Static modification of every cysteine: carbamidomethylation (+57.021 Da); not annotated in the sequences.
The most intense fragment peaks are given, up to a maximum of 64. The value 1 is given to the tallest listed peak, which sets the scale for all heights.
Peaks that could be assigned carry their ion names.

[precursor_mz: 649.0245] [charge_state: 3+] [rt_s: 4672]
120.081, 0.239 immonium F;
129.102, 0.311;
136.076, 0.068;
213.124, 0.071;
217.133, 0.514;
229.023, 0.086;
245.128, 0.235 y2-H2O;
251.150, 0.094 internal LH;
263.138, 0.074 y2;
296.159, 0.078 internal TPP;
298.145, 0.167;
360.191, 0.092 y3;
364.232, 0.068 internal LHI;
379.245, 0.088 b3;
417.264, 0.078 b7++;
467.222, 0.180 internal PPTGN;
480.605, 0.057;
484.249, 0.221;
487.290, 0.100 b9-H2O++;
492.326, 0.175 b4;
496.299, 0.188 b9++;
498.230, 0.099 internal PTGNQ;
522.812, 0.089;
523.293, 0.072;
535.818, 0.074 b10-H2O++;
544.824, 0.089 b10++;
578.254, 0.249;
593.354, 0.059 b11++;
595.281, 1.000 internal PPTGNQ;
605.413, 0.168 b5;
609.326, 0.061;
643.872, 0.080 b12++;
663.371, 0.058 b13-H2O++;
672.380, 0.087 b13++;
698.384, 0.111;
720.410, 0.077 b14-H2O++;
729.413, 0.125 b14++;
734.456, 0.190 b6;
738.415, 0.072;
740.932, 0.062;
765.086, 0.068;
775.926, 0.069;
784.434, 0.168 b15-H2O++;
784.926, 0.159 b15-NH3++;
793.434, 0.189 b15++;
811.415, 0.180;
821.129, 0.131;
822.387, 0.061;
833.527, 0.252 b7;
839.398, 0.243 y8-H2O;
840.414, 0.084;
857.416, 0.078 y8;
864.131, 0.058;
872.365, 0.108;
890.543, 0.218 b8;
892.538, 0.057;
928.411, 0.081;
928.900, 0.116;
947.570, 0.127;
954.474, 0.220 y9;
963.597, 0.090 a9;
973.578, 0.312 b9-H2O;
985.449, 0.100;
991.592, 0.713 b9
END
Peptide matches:
1. KLHIIEVGTPPTGNQPFP, near certain, 99%
Mods: none | Precursor mass error: +2.5 ppm | Source protein: Clathrin heavy chain 1 (CLTC, Q00610)

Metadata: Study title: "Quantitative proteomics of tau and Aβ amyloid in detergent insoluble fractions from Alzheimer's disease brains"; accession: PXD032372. Material from Homo sapiens was analysed. Conditions of this sample: material: frontal cortex; clinical group: Alzheimer's disease. Digestion of the proteins employed Lys-N. Peptides were fragmented with HCD and the spectra were recorded on Orbitrap Eclipse.